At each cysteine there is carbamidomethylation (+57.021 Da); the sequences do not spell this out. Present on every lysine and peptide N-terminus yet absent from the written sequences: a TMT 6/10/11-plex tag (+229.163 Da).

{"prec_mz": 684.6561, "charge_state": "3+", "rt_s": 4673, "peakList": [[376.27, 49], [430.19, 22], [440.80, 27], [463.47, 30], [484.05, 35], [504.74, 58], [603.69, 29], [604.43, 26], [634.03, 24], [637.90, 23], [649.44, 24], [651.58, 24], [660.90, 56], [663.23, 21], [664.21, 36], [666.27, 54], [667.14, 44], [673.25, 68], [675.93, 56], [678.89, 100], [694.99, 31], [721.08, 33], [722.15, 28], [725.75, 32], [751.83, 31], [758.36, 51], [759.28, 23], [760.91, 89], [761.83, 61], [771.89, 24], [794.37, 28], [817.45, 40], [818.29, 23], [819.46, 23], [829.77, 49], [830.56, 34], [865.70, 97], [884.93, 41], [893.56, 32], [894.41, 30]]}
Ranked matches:
1. SFGGGSGFSGGGFGGGGFGGGR [about even]
Neutral mass: 2050.946 Da
Ion assignments: 463.47: y11++, 664.21: y8+, 666.27: b13++ or y16++, 678.89: prec-H2O+++, 694.99: b14++, 751.83: b16++

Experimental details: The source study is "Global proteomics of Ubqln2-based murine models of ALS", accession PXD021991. Species listed for the study: Homo sapiens and Mus musculus. Sample details: material: hippocampus; tmt channels: Ubqln2 knockout and wild type littermates mixed; method: TMT10-plex SPS-MS3, Orbitrap Fusion; fraction: 2. The proteins had been digested by trypsin. Fragmentation type: CID. Fragment masses are of low resolution, good to about 0.5 m/z.